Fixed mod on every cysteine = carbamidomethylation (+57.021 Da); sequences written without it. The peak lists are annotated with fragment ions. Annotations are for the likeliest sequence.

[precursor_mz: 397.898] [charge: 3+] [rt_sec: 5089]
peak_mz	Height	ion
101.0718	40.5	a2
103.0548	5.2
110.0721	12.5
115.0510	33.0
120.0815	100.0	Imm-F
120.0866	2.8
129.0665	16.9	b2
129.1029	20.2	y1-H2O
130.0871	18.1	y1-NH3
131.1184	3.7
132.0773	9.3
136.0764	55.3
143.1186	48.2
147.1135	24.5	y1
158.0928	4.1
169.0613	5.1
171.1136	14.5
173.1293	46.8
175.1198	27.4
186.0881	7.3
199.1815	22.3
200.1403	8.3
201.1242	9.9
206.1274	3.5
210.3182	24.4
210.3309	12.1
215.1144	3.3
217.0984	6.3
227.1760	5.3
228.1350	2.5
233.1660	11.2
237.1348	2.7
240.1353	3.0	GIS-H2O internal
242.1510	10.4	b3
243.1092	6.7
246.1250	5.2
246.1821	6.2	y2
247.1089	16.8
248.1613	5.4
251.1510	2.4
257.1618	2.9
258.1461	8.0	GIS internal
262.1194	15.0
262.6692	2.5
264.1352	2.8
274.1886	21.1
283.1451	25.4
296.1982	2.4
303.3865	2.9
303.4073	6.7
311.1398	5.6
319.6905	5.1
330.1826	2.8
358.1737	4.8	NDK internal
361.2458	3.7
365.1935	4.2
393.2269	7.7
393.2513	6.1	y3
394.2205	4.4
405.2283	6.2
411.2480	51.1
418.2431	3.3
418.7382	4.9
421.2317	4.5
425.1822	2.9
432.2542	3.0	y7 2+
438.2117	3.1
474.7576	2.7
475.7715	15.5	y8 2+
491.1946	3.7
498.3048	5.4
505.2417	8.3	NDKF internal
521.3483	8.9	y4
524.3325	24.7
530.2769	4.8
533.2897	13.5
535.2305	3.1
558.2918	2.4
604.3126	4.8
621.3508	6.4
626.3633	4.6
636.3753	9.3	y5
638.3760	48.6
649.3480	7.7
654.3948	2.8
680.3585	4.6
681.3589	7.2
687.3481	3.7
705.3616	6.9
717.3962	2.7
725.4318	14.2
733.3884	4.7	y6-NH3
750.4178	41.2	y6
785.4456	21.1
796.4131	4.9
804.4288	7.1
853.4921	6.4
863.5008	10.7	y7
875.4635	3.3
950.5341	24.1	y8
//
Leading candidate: AGISLNDKFVK
Probability: 0.99
Molecular formula: C54H90N14O16; Calculated mass: 1190.6659 Da; Explained intensity: 32%; Observed mass: 1190.672 Da; Order not shown by the fragments: A1-G2
Another precursor seems to contribute: GGQYFNIHVR/3 at m/z 397.54, with 115.0510 [b2], 175.1198 [y1], 243.1092 [b3], 274.1886 [y2], 411.2480 [y3], 524.3325 [y4], 638.3760 [y5], 785.4456 [y6]

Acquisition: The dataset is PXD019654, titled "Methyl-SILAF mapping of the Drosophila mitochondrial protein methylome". The sample was obtained from Drosophila melanogaster. Digestion protease: trypsin. Acquired with HCD fragmentation.